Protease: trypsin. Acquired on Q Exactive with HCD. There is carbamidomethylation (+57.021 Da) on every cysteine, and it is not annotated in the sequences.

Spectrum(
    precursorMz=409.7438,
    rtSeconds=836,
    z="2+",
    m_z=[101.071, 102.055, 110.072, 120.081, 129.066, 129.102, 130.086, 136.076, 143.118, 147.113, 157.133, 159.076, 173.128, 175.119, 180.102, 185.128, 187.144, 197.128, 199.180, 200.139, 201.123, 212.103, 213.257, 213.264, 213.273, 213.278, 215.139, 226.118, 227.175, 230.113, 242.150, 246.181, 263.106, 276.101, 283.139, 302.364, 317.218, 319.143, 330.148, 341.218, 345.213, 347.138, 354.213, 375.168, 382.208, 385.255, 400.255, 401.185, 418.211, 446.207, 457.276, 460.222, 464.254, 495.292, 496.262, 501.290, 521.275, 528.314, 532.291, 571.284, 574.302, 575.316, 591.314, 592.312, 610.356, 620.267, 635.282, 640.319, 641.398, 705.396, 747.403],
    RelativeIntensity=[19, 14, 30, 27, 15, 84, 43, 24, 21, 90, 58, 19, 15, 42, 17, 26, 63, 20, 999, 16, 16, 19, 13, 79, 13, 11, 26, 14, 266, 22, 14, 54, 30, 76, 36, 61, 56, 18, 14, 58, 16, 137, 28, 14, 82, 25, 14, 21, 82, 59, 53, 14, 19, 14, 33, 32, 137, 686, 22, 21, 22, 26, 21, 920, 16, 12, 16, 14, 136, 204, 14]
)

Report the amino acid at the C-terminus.
K (lysine).

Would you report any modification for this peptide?
Yes. On the peptide: oxidation on M5.

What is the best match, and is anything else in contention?
LLAGM[+15.9949]AVK
Probability: 99%
Not ruled out: none

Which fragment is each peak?
  147.113 y1
  246.181 y2
  317.218 y3
  464.254 y4
  521.275 y5
  592.312 y6
  705.396 y7
  227.175 b2
  129.102 y1-H2O
  130.086 y1-NH3
  400.255 y4-CH4SO
  457.276 y5-CH4SO
  528.314 y6-CH4SO
  641.398 y7-CH4SO
  199.180 a2
  101.071 int(AG-CO)
  129.066 int(AG)
  157.133 int(LA-CO)
  185.128 int(LA)
  242.150 int(LAG)
  276.101 int(AGM[+15.9949])
  347.138 int(AGM[+15.9949]A)
  375.168 int(GM[+15.9949]AV)

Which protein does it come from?
Lipoprotein-releasing system ATP-binding protein LolD (lolD, Q5ZT78), residues 113 to 120.

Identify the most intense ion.
Peak at m/z 199.180, assigned a2: the first 2 residues (LL), charge 1+, minus CO.

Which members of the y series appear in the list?
y1, y2, y3, y4, y5, y6 and y7.